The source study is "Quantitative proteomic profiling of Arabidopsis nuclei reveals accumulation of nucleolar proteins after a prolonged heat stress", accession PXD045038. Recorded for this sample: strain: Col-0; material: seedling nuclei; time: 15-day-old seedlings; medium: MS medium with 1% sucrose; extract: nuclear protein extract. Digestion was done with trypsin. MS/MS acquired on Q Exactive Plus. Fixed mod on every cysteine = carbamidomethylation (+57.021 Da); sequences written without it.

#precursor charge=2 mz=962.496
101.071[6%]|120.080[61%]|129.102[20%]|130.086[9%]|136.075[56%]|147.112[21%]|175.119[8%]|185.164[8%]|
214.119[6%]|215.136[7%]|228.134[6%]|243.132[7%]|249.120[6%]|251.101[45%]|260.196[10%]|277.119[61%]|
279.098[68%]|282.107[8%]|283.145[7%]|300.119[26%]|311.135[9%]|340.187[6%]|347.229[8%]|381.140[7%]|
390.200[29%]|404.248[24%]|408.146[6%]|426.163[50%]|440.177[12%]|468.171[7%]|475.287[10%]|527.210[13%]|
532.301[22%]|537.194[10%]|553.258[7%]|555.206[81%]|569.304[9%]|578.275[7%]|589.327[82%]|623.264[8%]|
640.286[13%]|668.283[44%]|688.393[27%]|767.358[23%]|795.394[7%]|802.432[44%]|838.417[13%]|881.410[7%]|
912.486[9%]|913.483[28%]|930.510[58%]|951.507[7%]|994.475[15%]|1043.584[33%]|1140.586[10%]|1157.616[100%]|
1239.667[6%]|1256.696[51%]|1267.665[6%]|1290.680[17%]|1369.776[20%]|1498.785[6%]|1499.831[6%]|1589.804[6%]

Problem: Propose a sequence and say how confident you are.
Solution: DYFELVNIQNVGGAGSIK, confident

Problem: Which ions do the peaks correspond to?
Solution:
ion	m/z
y1 +K	147.112
y2 +I	260.196
y3 +S	347.229
y4 +G	404.248
y5 +A	475.287
y6 +G	532.301
y7 +G	589.327
y8 +V	688.393
y9 +N	802.432
y10 +Q	930.510
y11 +I	1043.584
y12 +N	1157.616
y13 +V	1256.696
y14 +L	1369.776
b2 +DY	279.098
b3 +F	426.163
b4 +E	555.206
b5 +L	668.283
b6 +V	767.358
b7 +N	881.410
b8 +I	994.475
y1-H2O	129.102
y1-NH3	130.086
y10-H2O	912.486
y10-NH3	913.483
y12-NH3	1140.586
y13-NH3	1239.667
b4-H2O	537.194
a2	251.101
a4	527.210
int(VN)	214.119
int(NI)	228.134
int(EL)	243.132
int(FE-CO)	249.120
int(FE)	277.119
int(YF-CO)	283.145
int(YF)	311.135
int(FEL)	390.200
int(YFE)	440.177
imm. Q	101.071
imm. F	120.080
imm. Y	136.075

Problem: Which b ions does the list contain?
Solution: b2, b3, b4, b5, b6, b7 and b8.

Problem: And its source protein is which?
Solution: Expansin-A11 (EXPA11, Q9LNU3), residues 168 to 185; number of other genes with the same peptide: 2.

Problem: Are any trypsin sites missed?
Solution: There are none.

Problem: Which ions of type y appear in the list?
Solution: y1, y2, y3, y4, y5, y6, y7, y8, y9, y10, y11, y12, y13 and y14.